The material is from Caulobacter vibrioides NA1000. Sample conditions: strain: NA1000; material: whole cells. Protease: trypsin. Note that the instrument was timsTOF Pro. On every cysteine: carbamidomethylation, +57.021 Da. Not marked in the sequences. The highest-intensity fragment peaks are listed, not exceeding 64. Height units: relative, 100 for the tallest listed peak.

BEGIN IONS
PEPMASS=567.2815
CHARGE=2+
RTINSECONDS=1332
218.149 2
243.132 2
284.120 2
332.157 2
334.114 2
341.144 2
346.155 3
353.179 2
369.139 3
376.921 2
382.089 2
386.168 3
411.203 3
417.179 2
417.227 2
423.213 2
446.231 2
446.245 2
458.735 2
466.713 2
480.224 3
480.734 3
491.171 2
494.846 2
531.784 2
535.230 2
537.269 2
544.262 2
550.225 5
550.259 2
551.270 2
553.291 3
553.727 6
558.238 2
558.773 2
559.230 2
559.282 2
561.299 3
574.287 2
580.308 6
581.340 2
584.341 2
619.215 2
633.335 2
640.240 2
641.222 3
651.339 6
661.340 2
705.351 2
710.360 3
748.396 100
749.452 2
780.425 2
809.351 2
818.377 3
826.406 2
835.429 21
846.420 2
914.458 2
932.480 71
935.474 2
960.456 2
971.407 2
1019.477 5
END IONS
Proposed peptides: {"SNPSPAYIER": "99%"}
Modified residues: none; Calculated mass: 1132.5513 Da; Precursor error: -2.5 ppm; Matched intensity: 66%; Bond coverage: 5 of 9; Organism: Caulobacter vibrioides
Assignments:
m/z 580.31: y4
m/z 651.34: y5
m/z 748.40: y6
m/z 835.43: y7
m/z 932.48: y8
m/z 386.17: b4
m/z 633.34: y5-H2O
m/z 369.14: b4-NH3
m/z 558.77: prec-NH3²⁺
m/z 243.13: IE internal
m/z 332.16: PAY internal
m/z 353.18: PSPA internal
m/z 574.29: PAYIE internal